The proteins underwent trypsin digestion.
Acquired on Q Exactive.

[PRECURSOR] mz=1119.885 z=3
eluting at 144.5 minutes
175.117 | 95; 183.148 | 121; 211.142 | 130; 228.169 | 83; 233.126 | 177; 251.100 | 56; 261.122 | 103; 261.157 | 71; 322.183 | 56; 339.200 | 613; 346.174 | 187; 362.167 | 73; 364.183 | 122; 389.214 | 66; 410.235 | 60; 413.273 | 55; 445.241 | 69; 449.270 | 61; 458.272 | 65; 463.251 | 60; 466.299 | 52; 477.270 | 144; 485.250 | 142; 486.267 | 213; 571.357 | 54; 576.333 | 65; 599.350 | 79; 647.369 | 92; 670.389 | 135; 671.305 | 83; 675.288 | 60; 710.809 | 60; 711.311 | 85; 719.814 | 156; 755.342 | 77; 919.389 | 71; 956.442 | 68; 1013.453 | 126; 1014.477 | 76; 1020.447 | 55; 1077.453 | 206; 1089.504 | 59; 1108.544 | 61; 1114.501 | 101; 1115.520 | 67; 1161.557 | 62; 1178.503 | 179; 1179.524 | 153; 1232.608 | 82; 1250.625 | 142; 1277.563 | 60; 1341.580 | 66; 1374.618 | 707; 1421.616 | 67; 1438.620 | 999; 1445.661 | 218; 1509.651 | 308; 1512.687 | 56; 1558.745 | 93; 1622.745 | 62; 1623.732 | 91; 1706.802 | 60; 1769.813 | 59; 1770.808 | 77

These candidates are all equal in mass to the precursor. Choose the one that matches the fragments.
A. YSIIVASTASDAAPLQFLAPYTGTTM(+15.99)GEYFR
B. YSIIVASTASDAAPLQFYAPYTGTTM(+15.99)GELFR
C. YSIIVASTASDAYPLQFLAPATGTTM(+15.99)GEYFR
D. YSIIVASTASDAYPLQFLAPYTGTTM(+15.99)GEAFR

A - YSIIVASTASDAAPLQFLAPYTGTTM(+15.99)GEYFR. The matched b and y ions number 22 for A, 11 for B, 14 for C and 8 for D.

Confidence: very high
Peak labels:
| m/z | ion |
|---|---|
| 175.117 | y1 |
| 183.148 | internal-PL-28 |
| 211.142 | internal-PL |
| 233.126 | internal-PY-28 |
| 251.100 | b2 |
| 261.122 | internal-PY |
| 261.157 | internal-FL |
| 322.183 | y2 |
| 339.200 | internal-PLQ |
| 346.174 | b3-18 |
| 362.167 | internal-PYT |
| 364.183 | b3 |
| 389.214 | internal-LQF |
| 410.235 | internal-APLQ |
| 413.273 | internal-SIIV |
| 445.241 | internal-LAPY |
| 449.270 | a4 |
| 477.270 | b4 |
| 485.250 | y3 |
| 486.267 | internal-PLQF |
| 576.333 | b5 |
| 599.350 | internal-PLQFL |
| 647.369 | b6 |
| 670.389 | internal-PLQFLA |
| 671.305 | y5 |
| 710.809 | y12-18(2+) |
| 711.311 | y12-17(2+) |
| 719.814 | y12(2+) |
| 755.342 | y13(2+) |
| 919.389 | y7 |
| 956.442 | y8-64 |
| 1013.453 | y9-64 |
| 1020.447 | y8 |
| 1077.453 | y9 |
| 1108.544 | b11 |
| 1114.501 | y10-64 |
| 1161.557 | b12-18 |
| 1178.503 | y10 |
| 1232.608 | b13-18 |
| 1250.625 | b13 |
| 1277.563 | y11-64 |
| 1341.580 | y11 |
| 1374.618 | y12-64 |
| 1421.616 | y12-17 |
| 1438.620 | y12 |
| 1445.661 | y13-64 |
| 1509.651 | y13 |
| 1558.745 | y14-64 |
| 1622.745 | y14 |
| 1769.813 | y15 |
| 1770.808 | y15 13C |